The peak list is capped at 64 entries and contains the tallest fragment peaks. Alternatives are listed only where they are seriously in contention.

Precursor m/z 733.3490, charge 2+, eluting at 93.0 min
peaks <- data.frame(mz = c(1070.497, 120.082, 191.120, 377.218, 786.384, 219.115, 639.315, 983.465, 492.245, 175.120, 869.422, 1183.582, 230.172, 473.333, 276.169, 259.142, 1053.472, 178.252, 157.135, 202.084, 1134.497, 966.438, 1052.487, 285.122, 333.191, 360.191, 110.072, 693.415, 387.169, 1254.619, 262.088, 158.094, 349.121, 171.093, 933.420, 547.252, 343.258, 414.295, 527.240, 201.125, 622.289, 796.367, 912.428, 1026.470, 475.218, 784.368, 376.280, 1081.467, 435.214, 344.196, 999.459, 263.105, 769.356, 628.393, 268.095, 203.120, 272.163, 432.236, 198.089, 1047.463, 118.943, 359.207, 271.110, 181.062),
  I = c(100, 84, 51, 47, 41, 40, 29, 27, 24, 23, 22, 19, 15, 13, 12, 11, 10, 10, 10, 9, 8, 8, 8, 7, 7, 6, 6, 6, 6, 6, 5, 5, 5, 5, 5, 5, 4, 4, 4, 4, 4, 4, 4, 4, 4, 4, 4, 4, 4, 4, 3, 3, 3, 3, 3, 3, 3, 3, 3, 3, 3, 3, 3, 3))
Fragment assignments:
175.12,y1 +R
276.17,y2 +T
377.22,y3 +T
492.25,y4 +D
639.32,y5 +F
786.38,y6 +F
933.42,y7 +M[Oxidation]
1047.46,y8 +N
1134.50,y9 +S
219.12,b2 +FA
158.09,y1-NH3
259.14,y2-NH3
359.21,y3-H2O
360.19,y3-NH3
475.22,y4-NH3
622.29,y5-NH3
769.36,y6-NH3
869.42,y7-CH4SO
983.47,y8-CH4SO
1070.50,y9-CH4SO
1183.58,y10-CH4SO
1254.62,y11-CH4SO
191.12,a2
201.13,IS internal
202.08,SN internal
262.09,NM[Oxidation] internal
263.11,FD internal
272.16,AIS internal
349.12,SNM[Oxidation] internal
120.08,F immonium
Peptide matches:
1. FAISNM[Oxidation]FFDTTR | 99%
Modifications: oxidation on M6 | Formula: C66H96N16O20S | Calculated mass: 1464.6708 Da | Mass error: +8.7 ppm | Explained intensity: 77% | Bonds covered: 10 of 11 | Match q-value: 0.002 | Observed mass: 1464.683 Da | Order taken from the database: F1-A2

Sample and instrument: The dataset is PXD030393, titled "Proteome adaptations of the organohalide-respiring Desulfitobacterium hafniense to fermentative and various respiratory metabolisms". Biological source: Desulfitobacterium hafniense DCB-2. Sample details: strain: DCB-2; material: cells; extract: OFF-Gel peptide fraction; fraction: 05. Digestion enzyme: trypsin. Fragmentation by HCD; spectra measured on Orbitrap Fusion Lumos.